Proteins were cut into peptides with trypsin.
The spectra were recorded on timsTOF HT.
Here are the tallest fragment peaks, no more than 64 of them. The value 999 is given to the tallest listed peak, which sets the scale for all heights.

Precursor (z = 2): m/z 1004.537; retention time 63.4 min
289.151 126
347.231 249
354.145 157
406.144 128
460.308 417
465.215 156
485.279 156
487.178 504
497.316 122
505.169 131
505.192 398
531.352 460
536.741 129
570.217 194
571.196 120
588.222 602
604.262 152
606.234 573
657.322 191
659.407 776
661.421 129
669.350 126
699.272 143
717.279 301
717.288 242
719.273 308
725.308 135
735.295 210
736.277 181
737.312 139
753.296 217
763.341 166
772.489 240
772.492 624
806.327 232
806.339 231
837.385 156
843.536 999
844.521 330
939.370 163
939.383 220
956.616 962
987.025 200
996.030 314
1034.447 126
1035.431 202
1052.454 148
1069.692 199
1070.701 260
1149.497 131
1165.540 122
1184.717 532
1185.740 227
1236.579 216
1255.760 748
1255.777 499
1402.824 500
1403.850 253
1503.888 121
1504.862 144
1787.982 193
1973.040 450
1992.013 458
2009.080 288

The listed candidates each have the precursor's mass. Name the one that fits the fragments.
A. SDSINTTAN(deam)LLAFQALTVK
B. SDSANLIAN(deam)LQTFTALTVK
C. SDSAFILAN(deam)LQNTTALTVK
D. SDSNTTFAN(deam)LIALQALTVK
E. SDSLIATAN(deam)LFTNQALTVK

Choice D, SDSNTTFAN(deam)LIALQALTVK.

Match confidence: 0.99
Matched peaks: 347.231 (y3), 460.308 (y4), 487.178 (b5-H2O), 505.192 (b5), 531.352 (y5), 588.222 (b6-H2O), 606.234 (b6), 659.407 (y6), 725.308 (a7), 735.295 (b7-H2O), 736.277 (b7-NH3), 753.296 (b7), 772.492 (y7), 806.327 (b8-H2O), 843.536 (y8), 939.370 (b9), 956.616 (y9), 996.030 (parent-NH3++), 1034.447 (b10-H2O), 1035.431 (b10-NH3), 1052.454 (b10), 1069.692 (y10), 1070.701 (y10 isotope), 1165.540 (b11), 1184.717 (y11), 1236.579 (b12), 1255.760 (y12), 1402.824 (y13), 1503.888 (y14), 1787.982 (y17-H2O)